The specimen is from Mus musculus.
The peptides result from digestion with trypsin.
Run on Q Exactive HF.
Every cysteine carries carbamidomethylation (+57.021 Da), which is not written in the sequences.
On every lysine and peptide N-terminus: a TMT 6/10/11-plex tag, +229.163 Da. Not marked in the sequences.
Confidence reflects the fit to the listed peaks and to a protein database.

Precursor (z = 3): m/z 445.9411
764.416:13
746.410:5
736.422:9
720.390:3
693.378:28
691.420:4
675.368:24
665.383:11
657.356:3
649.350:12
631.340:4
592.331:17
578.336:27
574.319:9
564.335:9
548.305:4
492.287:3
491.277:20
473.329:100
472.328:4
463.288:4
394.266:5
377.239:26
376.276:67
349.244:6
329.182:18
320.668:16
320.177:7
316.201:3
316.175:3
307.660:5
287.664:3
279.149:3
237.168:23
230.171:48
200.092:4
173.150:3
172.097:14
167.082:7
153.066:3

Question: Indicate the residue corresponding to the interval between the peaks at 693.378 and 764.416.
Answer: A difference of 71.038 is observed; it matches alanine (A), residue mass 71.037.

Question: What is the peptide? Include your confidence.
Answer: FNTTAVPK
Confidence: 99%

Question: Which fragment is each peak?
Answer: intact tag at 230.171, y2^2 at 237.168, a1 at 349.244, y1 at 376.276, b1 at 377.239, a2 at 463.288, y2 at 473.329, a3 at 564.335, b3-H2O at 574.319, b3 at 592.331, a4 at 665.383, b4-H2O at 675.368, b4 at 693.378, a5 at 736.422, b5-H2O at 746.410, b5 at 764.416

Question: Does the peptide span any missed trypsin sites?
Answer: No, none.